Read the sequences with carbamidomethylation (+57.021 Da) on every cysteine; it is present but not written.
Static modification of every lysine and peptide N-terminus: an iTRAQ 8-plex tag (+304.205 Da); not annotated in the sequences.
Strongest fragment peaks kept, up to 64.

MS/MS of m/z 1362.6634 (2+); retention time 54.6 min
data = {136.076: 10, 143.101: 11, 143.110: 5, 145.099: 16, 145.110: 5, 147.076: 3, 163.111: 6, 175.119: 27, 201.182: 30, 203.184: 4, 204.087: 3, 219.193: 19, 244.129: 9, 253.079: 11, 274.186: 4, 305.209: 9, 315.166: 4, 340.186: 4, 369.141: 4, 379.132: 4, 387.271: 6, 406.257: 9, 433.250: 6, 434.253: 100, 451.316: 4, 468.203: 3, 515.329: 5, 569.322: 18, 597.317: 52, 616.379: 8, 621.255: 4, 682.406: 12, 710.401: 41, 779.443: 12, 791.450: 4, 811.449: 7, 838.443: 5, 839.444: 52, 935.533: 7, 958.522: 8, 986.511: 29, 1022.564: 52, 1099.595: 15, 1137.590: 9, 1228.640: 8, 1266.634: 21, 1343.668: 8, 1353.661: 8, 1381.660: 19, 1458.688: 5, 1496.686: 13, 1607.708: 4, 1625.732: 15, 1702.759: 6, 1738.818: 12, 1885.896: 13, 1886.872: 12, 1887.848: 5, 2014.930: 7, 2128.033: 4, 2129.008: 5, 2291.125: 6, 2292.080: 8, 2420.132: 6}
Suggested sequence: EYLEFLEDDEDSGVYTQLVR
Probability correct: 99%
Other candidates: none in contention
Bond coverage: 18 of 19
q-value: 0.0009
Source protein: DNA replication licensing factor MCM3 (C7M84_014359, A0A423STN1)
Protein positions: 19-38
Taxon: Penaeus vannamei
Measured neutral mass: 2723.312 Da
Order not shown by the fragments: G13-V14
Peak annotations: y1+ +R = 175.119, y2+ +V = 274.186, y3+ +L = 387.271, y4+ +Q = 515.329, y5+ +T = 616.379, y6+ +Y = 779.443, y8+ +GV = 935.533, y9+ +S = 1022.564, y10+ +D = 1137.590, y11+ +E = 1266.634, y12+ +D = 1381.660, y13+ +D = 1496.686, y14+ +E = 1625.732, y15+ +L = 1738.818, y16+ +F = 1885.896, y17+ +E = 2014.930, y18+ +L = 2128.033, b1+ +E = 434.253, b2+ +Y = 597.317, b3+ +L = 710.401, b4+ +E = 839.444, b5+ +F = 986.511, b6+ +L = 1099.595, b7+ +E = 1228.640, b8+ +D = 1343.668, b9+ +D = 1458.688, b11+ +ED = 1702.759, y14-H2O+ = 1607.708, a1+ = 406.257, a2+ = 569.322, a3+ = 682.406, a4+ = 811.449, a5+ = 958.522, p-H2O++ = 1353.661, SGV internal = 244.129, immonium Y = 136.076

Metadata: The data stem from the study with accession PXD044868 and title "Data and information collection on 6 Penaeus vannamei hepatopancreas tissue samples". The biological source of the sample is Penaeus vannamei. Conditions of this sample: material: hepatopancreas; treatment: white spot syndrome virus infection; time: 12 h post infection. Proteolytic enzyme: trypsin. Which instrument? Q Exactive HF.